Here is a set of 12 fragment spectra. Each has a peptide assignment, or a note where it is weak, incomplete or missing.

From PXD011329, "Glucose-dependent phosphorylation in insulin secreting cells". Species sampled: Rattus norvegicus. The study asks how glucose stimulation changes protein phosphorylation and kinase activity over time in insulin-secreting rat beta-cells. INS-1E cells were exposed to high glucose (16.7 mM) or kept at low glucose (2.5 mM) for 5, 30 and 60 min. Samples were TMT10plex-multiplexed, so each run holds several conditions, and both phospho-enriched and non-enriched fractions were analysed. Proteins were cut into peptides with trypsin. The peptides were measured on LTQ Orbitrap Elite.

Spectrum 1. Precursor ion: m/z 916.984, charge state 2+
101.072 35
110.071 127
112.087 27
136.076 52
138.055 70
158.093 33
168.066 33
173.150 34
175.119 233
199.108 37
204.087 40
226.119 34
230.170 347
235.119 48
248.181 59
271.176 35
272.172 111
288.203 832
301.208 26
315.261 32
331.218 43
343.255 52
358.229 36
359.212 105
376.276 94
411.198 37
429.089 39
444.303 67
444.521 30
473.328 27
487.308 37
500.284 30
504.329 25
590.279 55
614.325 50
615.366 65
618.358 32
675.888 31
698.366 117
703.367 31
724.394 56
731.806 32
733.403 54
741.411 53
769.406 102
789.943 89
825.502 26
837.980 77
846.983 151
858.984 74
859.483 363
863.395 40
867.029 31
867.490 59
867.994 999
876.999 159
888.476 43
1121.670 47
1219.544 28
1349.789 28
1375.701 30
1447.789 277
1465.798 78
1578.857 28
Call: (tmt)-LGSQPIRAS(ph)NPDLR
ID confidence: high
Competing matches: none
Elemental formula: C72[13C]4H131N23[15N]O26P | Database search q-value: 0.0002 | Residues whose order the peaks leave open: G2-S3, P5-I6, R7-S9, P11-D12
Fragment ions:
mz,ion
101.072,imm(Q)
112.087,imm(R-17)
158.093,y1-17
175.119,y1
226.119,internal QP
230.170,cleaved tag
271.176,y2-17
288.203,y2
315.261,a1
343.255,b1
487.308,b3
500.284,y4
614.325,y5
615.366,b4
618.358,b10-98^2
724.394,b12-98^2
825.502,b6
867.994,precursor-98^2
1121.670,b9-98
1447.789,b12-98

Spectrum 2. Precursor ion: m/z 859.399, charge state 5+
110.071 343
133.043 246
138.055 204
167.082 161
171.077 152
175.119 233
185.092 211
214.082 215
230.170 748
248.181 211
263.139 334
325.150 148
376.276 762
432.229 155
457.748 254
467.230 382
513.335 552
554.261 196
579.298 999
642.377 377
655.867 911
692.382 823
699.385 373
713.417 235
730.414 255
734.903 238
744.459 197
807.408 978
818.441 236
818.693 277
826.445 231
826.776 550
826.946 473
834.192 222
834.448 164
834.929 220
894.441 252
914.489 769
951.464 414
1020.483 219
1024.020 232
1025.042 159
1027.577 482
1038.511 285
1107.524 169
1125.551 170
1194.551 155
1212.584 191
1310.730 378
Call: (tmt)-DSFIDSGSS(ph)SC(cam)TSSSSK(tmt)TNS(ph)PSASPSVLSNAEHK(tmt)
ID confidence: very low
Competing matches: (tmt)-DSFIDSGS(ph)SSC(cam)TSSSSK(tmt)TNS(ph)PSASPSVLSNAEHK(tmt) (very low)
Localization is not certain.
Fragment ions (top candidate):
mz,ion
110.071,imm(H)
133.043,imm(C(cam))
167.082,internal PS-18
185.092,internal PS
230.170,cleaved tag
376.276,y1
432.229,b2
457.748,y6^2
513.335,y2
579.298,b3
642.377,y3
655.867,y10^2
692.382,b4
699.385,y11^2
713.417,y4
734.903,y12^2
807.408,b5
826.946,y14^2
894.441,b6
914.489,y6
951.464,b7
1020.483,b8-18
1027.577,y7
1107.524,b9-98
1194.551,b10-98
1310.730,y10

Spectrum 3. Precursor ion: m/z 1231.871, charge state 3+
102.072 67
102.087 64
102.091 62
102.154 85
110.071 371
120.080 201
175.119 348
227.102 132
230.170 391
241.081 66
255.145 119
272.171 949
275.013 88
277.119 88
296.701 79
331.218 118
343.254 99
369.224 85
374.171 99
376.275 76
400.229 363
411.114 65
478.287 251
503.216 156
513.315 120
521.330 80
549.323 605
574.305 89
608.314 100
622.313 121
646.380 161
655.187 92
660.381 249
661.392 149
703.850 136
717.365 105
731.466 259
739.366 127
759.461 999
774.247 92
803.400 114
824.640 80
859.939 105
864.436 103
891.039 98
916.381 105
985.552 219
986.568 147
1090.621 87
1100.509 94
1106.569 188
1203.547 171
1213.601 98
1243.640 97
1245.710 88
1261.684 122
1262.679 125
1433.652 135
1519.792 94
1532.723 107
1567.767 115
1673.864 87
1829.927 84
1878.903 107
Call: (tmt)-TFAPLPEFEQEEDDGEVTEDS(ph)DEDFIQPR
ID confidence: fairly high
Competing matches: (tmt)-TFAPLPEFEQEEDDGEVT(ph)EDSDEDFIQPR (very low)
Localization is not certain.
Elemental formula: C154[13C]4H231N35[15N]O64P | Residues whose order the peaks leave open: P6-E7, F8-D24
Fragment ions (top candidate):
mz,ion
120.080,imm(F)
175.119,y1
227.102,internal PE
230.170,cleaved tag
255.145,y2-17
272.171,y2
277.119,internal EF
331.218,b1
374.171,internal PEF
400.229,y3
478.287,b2
503.216,internal PEFE
513.315,y4
521.330,a3
549.323,b3
646.380,b4
660.381,y5
731.466,a5
759.461,b5
985.552,b7

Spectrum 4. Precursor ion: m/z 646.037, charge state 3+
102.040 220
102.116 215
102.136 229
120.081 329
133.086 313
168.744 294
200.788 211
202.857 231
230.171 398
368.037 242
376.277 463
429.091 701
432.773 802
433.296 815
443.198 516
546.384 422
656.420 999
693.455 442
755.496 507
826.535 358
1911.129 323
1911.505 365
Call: (tmt)-ELLAVAC(cam)EQFLGK(tmt)
ID confidence: high
Competing matches: none
Elemental formula: C82[13C]8H148N18[15N]2O24S | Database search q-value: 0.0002 | Residues whose order the peaks leave open: E1-A4, C7-Q9
Fragment ions:
mz,ion
120.081,imm(F)
230.171,cleaved tag
376.277,y1
433.296,y2
546.384,y3
656.420,b4
693.455,y4
755.496,b5
826.535,b6

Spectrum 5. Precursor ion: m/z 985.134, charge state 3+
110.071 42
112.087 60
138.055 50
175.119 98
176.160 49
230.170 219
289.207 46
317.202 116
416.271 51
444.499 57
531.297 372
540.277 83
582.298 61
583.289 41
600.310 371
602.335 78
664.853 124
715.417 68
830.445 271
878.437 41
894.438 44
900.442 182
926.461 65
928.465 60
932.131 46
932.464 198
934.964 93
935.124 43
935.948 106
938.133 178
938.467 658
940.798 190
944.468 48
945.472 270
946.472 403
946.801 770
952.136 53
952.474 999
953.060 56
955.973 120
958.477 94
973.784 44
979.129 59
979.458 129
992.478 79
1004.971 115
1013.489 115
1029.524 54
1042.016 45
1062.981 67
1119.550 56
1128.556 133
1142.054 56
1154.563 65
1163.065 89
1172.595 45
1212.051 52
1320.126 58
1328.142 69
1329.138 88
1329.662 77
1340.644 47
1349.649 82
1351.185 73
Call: (tmt)-SVDALDDINRPGSTESGRSS(ph)PPSSGR
ID confidence: medium
Competing matches: none
Fragment ions:
mz,ion
112.087,imm(R-17)
175.119,y1
230.170,cleaved tag
289.207,a1
317.202,b1
416.271,b2
531.297,b3
582.298,y6-18
583.289,y6-17
600.310,y6
602.335,b4
664.853,b10^2
715.417,b5
830.445,b6
934.964,b16-18^2
945.472,b7
952.474,precursor-98^3
955.973,y19-98^2
979.129,precursor-18^3
979.458,precursor-17^3
1004.971,y19^2
1013.489,y20-98^2
1042.016,b18-17^2
1128.556,b20-98^2
1163.065,y23-98^2
1172.595,b9
1212.051,y23^2

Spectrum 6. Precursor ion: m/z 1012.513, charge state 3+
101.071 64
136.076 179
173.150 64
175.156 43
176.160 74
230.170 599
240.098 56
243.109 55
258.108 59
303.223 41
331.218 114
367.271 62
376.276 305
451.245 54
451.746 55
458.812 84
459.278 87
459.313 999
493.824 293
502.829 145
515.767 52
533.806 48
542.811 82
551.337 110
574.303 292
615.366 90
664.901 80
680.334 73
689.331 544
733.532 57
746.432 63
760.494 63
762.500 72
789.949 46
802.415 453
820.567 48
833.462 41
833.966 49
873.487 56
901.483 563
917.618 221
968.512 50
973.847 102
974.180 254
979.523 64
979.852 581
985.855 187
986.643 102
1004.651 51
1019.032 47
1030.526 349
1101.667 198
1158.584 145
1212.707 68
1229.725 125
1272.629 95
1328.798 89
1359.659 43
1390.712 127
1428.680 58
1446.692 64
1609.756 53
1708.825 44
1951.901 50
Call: (tmt)-TQDDLVEQNSSYVQDS(ph)PSK(tmt)K(tmt)
ID confidence: high
Competing matches: none
Elemental formula: C118[13C]12H211N29[15N]3O48P | Residues whose order the peaks leave open: Q14-D15
Fragment ions:
mz,ion
101.071,imm(Q)
136.076,imm(Y)
230.170,cleaved tag
240.098,internal EQ-18
243.109,internal QN
258.108,internal EQ
303.223,a1
331.218,b1
367.271,y2^2
376.276,y1
459.278,b2
459.313,y4^2
493.824,y5-98^2
533.806,y5-18^2
542.811,y5^2
551.337,y6-98^2
574.303,b3
615.366,y7-98^2
664.901,y8-98^2
689.331,b4
733.532,y2
746.432,y9-98^2
789.949,y10-98^2
802.415,b5
820.567,y3
833.462,y11-98^2
833.966,y11-98^2 iso1
873.487,a6
901.483,b6
917.618,y4
979.852,precursor-98^3
986.643,y5-98
1019.032,y14-98^2
1030.526,b7
1101.667,y6-98
1158.584,b8
1229.725,y7-98
1272.629,b9
1328.798,y8-98
1359.659,b10
1428.680,b11-18
1446.692,b11
1609.756,b12
1708.825,b13
1951.901,b15

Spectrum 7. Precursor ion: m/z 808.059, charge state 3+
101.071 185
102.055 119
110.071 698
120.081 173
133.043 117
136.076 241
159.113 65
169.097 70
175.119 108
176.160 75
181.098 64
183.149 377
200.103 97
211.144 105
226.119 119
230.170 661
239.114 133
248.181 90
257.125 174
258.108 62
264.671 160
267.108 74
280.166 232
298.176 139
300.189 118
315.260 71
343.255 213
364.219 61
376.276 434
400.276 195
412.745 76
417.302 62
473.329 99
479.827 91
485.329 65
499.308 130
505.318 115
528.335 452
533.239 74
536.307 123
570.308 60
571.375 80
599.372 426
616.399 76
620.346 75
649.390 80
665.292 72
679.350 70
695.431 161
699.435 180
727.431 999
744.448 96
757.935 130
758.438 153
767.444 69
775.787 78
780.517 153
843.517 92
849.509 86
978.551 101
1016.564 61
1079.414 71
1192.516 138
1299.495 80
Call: (tmt)-GIQAQPISVGYC(cam)EQEFEHT
ID confidence: fairly high
Competing matches: none
Elemental formula: C103[13C]4H161N26[15N]O35S | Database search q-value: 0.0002 | Residues whose order the peaks leave open: G1-I2, P6-V9, G10-Y11, C12-E15, F16-E17, H18-T19
Fragment ions:
mz,ion
101.071,imm(Q)
102.055,y1-18
110.071,imm(H)
120.081,imm(F)
133.043,imm(C(cam))
136.076,imm(Y)
230.170,cleaved tag
239.114,y2-18
257.125,y2
280.166,internal PIS-18
298.176,internal PIS
400.276,b2
528.335,b3
533.239,y4
571.375,a4
599.372,b4
699.435,a5
727.431,b5
1079.414,y8
1299.495,y10

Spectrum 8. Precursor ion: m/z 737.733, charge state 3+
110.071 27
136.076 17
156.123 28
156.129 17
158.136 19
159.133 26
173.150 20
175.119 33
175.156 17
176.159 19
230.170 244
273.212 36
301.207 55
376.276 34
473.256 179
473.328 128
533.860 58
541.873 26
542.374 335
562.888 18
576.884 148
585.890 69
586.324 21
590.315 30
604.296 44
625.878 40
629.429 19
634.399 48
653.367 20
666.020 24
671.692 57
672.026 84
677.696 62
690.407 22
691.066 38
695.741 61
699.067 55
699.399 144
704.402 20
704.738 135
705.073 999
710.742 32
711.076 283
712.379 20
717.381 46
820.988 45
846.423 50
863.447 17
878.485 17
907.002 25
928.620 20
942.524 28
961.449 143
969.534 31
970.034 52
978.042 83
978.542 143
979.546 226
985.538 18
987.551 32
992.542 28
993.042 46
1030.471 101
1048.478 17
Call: (tmt)-AGDMLEDS(ph)PK(tmt)RPK(tmt)
ID confidence: high
Competing matches: none
Elemental formula: C84[13C]12H163N21[15N]3O30PS | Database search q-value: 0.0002 | Residues whose order the peaks leave open: G2-D3, P9-K10
Fragment ions:
mz,ion
230.170,cleaved tag
273.212,a1
301.207,b1
376.276,y1
473.256,b3
473.328,y2
533.860,y5-17^2
542.374,y5^2
576.884,y6-98^2
604.296,b4
625.878,y6^2
629.429,y3
634.399,y7-98^2
705.073,precursor-98^3
717.381,b5
820.988,y10-98^2
846.423,b6
907.002,y12-98^2
961.449,b7
1030.471,b8-98

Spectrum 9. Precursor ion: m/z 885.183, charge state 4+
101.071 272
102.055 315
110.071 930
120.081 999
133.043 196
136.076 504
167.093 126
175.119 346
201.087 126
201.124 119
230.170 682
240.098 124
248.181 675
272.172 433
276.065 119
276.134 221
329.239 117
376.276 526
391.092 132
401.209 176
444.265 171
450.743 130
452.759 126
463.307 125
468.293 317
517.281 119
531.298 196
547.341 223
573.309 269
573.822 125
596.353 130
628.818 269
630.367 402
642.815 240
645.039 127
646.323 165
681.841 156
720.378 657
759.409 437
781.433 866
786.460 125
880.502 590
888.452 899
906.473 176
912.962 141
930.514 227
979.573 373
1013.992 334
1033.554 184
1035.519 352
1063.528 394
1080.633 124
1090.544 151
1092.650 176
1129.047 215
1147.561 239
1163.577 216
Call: (tmt)-ATEVEEFQQAESTAAADC(cam)DYLVVGQQPVPR
ID confidence: fairly high
Competing matches: none
Elemental formula: C149[13C]4H238N39[15N]O54S | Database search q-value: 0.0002 | Residues whose order the peaks leave open: A1-E3, Q9-Y20, G24-Q25, P27-V28
Fragment ions:
mz,ion
101.071,imm(Q)
102.055,imm(E)
120.081,imm(F)
133.043,imm(C(cam))
136.076,imm(Y)
175.119,y1
201.087,internal AE
230.170,cleaved tag
272.172,y2
276.065,internal DC(cam)
276.134,internal FQ
391.092,internal DC(cam)D
468.293,y4
531.298,b3
596.353,y5
630.367,b4
759.409,b5
781.433,y7
880.502,y8
888.452,b6
979.573,y9
1035.519,b7
1092.650,y10
1163.577,b8

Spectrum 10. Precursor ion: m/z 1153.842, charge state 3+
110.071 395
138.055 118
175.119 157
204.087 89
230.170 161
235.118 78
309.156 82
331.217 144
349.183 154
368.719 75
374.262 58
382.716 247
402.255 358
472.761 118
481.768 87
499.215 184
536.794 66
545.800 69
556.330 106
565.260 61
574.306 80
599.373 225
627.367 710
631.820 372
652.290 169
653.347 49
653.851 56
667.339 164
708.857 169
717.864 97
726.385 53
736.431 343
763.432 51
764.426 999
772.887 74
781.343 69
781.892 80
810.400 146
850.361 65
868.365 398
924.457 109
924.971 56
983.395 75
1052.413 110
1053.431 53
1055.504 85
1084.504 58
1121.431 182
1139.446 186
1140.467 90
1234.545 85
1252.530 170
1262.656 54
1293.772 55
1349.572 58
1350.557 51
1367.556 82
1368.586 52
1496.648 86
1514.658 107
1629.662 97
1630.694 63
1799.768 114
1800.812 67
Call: (tmt)-TAPGAHPTQGDATQGLDFDLSS(ph)DSESSESSR
ID confidence: fairly high
Competing matches: (tmt)-TAPGAHPTQGDATQGLDFDLS(ph)SDSESSESSR (very low)
Localization is not certain.
Elemental formula: C135[13C]4H217N39[15N]O61P | Residues whose order the peaks leave open: P3-G4, P7-T8, L16-D17, F18-D19, L20-S22, S24-E25, S27-E28
Fragment ions (top candidate):
mz,ion
110.071,imm(H)
175.119,y1
230.170,cleaved tag
235.118,internal HP
331.217,b1
349.183,y3
374.262,a2
382.716,b6^2
402.255,b2
472.761,b8-18^2
481.768,b8^2
499.215,internal PTQGD
536.794,b9-18^2
545.800,b9^2
556.330,b4
565.260,y5
574.306,b10^2
599.373,a5
627.367,b5
631.820,b11^2
652.290,y6
667.339,b12^2
708.857,b13-18^2
717.864,b13^2
736.431,a6
764.426,b6
772.887,b14-18^2
781.892,b14^2
810.400,b15^2
850.361,y8-18
868.365,y8
924.457,b17^2
983.395,y9
1052.413,y10-98
1055.504,b19^2
1139.446,y11-98
1252.530,y12-98
1367.556,y13-98
1629.662,y15-98
1799.768,y17-98

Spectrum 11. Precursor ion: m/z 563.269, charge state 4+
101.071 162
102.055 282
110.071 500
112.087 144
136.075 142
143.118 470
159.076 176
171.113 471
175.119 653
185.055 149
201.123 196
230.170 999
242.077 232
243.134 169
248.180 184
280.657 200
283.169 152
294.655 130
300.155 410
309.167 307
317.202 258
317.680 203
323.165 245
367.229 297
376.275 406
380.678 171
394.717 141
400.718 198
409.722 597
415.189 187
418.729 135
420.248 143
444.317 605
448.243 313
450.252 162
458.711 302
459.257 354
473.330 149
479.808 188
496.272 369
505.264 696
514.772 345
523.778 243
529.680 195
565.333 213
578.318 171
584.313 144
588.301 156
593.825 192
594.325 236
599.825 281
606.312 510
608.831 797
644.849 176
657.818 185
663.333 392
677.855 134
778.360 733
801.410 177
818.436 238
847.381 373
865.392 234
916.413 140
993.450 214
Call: (tmt)-SMGTGDSAGLEVPSS(ph)PHRR
ID confidence: fairly high
Competing matches: none
Elemental formula: C86[13C]4H150N28[15N]O34PS | Residues whose order the peaks leave open: L10-V12, P13-S15, P16-R18
Fragment ions:
mz,ion
102.055,imm(E)
110.071,imm(H)
112.087,imm(R-17)
143.118,internal GL-28
159.076,internal GT
171.113,internal GL
175.119,y1
230.170,cleaved tag
243.134,internal LE
283.169,y4^2
300.155,internal GLE
317.202,b1
317.680,y5-98^2
409.722,y7-98^2
420.248,a2
448.243,b2
458.711,y7^2
459.257,y8-98^2
505.264,b3
523.778,y9-98^2
565.333,y4
578.318,a4
588.301,b4-18
606.312,b4
608.831,y11-98^2
657.818,y11^2
663.333,b5
778.360,b6
818.436,y7-98
847.381,b7-18
865.392,b7
916.413,y7
993.450,b9

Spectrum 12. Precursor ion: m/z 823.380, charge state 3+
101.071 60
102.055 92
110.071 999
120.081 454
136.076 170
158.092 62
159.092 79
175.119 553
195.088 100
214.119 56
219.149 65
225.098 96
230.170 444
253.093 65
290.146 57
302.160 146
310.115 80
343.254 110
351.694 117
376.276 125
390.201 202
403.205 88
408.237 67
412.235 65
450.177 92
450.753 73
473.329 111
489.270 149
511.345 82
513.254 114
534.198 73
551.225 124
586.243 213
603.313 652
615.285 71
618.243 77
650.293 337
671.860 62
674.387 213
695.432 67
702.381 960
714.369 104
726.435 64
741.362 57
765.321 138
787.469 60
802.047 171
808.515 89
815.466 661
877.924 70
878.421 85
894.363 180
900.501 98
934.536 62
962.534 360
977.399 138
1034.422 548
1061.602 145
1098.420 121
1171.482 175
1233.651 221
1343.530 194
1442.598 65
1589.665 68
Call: (tmt)-C(cam)VNVIFVGDHGM(ox)EDVTC(cam)DR
ID confidence: high
Competing matches: none
Elemental formula: C99[13C]4H163N28[15N]O35S3 | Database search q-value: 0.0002 | Residues whose order the peaks leave open: G8-D9
Fragment ions:
mz,ion
102.055,imm(E)
110.071,imm(H)
120.081,imm(F)
158.092,y1-17
175.119,y1
195.088,internal HG
214.119,internal VN
225.098,internal DH-28
230.170,cleaved tag
253.093,internal DH
290.146,y2
310.115,internal GDH
390.201,b1
450.177,y3
489.270,b2
534.198,y4-17
551.225,y4
586.243,y10-64^2
603.313,b3
618.243,y10^2
650.293,y5
674.387,a4
702.381,b4
714.369,b11^2
765.321,y6
787.469,a5
802.047,precursor-64^3
815.466,b5
894.363,y7
934.536,a6
962.534,b6
977.399,y8-64
1034.422,y9-64
1061.602,b7
1098.420,y9
1171.482,y10-64
1233.651,b9
1343.530,y12-64
1442.598,y13-64
1589.665,y14-64